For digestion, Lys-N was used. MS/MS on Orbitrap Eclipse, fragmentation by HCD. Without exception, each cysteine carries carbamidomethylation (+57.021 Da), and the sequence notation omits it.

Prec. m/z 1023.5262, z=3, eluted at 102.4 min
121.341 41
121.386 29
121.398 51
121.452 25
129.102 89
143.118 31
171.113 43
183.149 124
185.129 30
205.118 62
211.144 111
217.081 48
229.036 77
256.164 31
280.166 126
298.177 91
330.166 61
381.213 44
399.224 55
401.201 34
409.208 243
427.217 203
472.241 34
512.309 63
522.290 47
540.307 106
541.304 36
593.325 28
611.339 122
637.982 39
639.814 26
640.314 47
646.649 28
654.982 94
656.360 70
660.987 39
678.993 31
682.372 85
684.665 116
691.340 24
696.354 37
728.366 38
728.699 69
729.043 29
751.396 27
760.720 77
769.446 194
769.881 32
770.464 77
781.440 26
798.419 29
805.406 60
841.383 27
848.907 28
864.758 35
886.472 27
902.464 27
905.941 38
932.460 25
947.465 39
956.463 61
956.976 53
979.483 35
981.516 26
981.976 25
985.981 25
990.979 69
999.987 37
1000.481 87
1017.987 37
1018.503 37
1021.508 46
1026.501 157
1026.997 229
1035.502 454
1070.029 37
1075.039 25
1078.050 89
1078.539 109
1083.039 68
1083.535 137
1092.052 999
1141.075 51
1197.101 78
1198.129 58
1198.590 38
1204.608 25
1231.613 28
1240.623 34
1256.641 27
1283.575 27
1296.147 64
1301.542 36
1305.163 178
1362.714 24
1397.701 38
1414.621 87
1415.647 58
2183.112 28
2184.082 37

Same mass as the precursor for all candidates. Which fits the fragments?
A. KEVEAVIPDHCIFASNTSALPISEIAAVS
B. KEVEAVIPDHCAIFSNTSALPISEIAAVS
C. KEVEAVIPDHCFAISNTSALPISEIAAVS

A (KEVEAVIPDHCIFASNTSALPISEIAAVS). Matching the b and y ions to the spectrum gives 20 for A, 18 for B and 18 for C.

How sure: confident, 99%
Marked peaks:
  143.118 int. AV-CO
  171.113 int. AV
  183.149 int. IP-CO
  185.129 int. AL
  205.118 y2
  211.144 int. IP
  217.081 int. SE
  256.164 int. IAA
  280.166 int. PIS-H2O
  298.177 int. PIS
  330.166 int. ISE
  399.224 int. VEAV
  401.201 int. SEIA
  427.217 int. PISE
  611.339 int. PISEIA
  639.814 b11++
  656.360 b6
  696.354 b12++
  769.446 b7
  769.881 b13++
  805.406 b14++
  848.907 b15++
  886.472 y9
  905.941 b16++
  947.465 b17-H2O++
  956.463 b17++
  981.516 b9
  990.979 b18-H2O++
  999.987 b18++
  1000.481 b18++ M+1
  1026.501 b19-H2O++
  1026.997 b19-NH3++
  1035.502 b19++
  1083.039 b20-H2O++
  1083.535 b20-NH3++
  1092.052 b20++
  1197.101 b22++
  1198.590 y23-NH3++
  1231.613 b23-H2O++
  1240.623 b23++
  1256.641 y24++
  1296.147 b24-H2O++
  1305.163 b24++
  1397.701 y27-NH3++
  2183.112 b20